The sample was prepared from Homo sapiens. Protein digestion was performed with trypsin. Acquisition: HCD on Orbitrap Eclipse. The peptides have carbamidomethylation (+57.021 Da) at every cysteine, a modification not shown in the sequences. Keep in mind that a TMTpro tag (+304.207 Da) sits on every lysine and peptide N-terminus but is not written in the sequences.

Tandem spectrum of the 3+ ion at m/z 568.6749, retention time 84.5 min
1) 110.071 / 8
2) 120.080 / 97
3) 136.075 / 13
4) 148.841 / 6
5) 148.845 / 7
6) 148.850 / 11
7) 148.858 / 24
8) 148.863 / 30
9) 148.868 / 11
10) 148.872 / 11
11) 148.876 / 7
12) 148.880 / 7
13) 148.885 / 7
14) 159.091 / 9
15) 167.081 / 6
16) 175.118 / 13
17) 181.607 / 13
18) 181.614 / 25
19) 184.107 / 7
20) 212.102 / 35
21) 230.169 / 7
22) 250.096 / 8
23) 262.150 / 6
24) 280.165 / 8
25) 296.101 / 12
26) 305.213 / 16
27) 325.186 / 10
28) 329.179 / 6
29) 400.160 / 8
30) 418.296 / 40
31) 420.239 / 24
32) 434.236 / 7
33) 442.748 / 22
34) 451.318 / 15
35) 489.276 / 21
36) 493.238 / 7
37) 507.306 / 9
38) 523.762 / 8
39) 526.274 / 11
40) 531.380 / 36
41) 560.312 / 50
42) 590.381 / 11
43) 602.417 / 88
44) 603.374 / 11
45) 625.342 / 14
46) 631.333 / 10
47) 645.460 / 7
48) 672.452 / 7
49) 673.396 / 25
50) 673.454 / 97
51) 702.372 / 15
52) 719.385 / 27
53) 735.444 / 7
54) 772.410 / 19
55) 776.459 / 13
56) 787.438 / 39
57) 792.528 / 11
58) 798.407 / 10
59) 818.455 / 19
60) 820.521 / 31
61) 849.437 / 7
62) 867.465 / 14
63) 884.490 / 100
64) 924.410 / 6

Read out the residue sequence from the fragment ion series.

Precursor: m/z 568.6749; charge: 3+; neutral mass: 1703.003 Da.

y series, reading in from the C-terminus, initial value water plus a proton (19.018):
y1 175.118: +156.100 = R
y2 262.150: +87.032 = S
y4 489.276: +227.126 = maybe A + R, or L/I + N, or Q + V; order not shown
y5 560.312: +71.036 = A
y6 673.396: +113.084 = L/I
y7 787.438: +114.042 = N
y8 884.490: +97.052 = P
From the last y ion up to MH+: 819.52 = a gap, left open

b series, read from the N-terminus, starting from a proton (1.007):
b1 418.296: +417.289 = L/I with the terminal +304.21
b2 531.380: +113.084 = L/I
b3 602.417: +71.037 = A
b4 673.454: +71.037 = A
b5 820.521: +147.067 = F

Reading, N- to C-terminus: LLAAFPNLA[227.126]SR (unresolved stretches are given as masses). Read L as L or I.

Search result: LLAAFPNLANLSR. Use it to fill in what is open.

- NL: calculated 227.127, observed 227.126
Whole peptide: calculated 1703.005 Da, measured 1703.003.

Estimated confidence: secure
Peak labels: 175.118 y1; 262.150 y2; 489.276 y4; 560.312 y5; 673.396 y6; 787.438 y7; 884.490 y8; 442.748 y8++; 418.296 b1; 531.380 b2; 602.417 b3; 673.454 b4; 820.521 b5; 867.465 y8-NH3; 434.236 y8-NH3++; 645.460 a4; 792.528 a5; 184.107 int. PN-CO; 212.102 int. PN; 325.186 int. PNL; 120.080 Imm-F; 305.213 cleaved tag